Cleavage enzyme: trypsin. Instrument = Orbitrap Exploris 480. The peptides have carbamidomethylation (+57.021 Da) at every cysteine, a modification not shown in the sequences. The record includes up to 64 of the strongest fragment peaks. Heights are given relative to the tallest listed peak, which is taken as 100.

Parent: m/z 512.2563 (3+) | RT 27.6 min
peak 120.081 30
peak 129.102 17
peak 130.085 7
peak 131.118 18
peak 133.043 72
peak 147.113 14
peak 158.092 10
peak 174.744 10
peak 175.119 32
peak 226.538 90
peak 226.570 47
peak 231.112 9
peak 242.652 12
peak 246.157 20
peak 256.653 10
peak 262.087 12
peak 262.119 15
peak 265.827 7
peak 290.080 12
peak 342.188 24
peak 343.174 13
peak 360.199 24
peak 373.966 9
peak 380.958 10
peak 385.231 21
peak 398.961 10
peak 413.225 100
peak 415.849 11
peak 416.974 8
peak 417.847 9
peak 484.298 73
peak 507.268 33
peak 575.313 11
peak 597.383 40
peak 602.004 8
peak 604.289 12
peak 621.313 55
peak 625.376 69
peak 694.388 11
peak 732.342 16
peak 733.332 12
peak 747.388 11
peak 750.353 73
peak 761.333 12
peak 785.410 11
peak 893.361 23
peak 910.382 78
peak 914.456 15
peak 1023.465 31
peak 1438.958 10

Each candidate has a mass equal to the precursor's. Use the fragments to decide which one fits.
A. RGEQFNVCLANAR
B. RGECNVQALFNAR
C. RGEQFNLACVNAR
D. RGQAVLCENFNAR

RGQAVLCENFNAR, labeled D.

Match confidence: near certain, 99%
Peaks accounted for: {"F immonium": 120.08, "C(cam) immonium": 133.04, "y1-NH3+": 158.09, "y1+": 175.12, "y2+": 246.16, "b5++": 256.65, "CE-CO internal": 262.09, "NF internal": 262.12, "CE internal": 290.08, "b3+": 342.19, "y3-NH3+": 343.17, "y3+": 360.20, "a4+": 385.23, "b4+": 413.23, "y4+": 507.27, "a6+": 597.38, "y5-NH3+": 604.29, "y5+": 621.31, "b6+": 625.38, "y6-H2O+": 732.34, "y6-NH3+": 733.33, "y6+": 750.35, "b7+": 785.41, "y7-NH3+": 893.36, "y7+": 910.38, "b8+": 914.46, "y8+": 1023.47}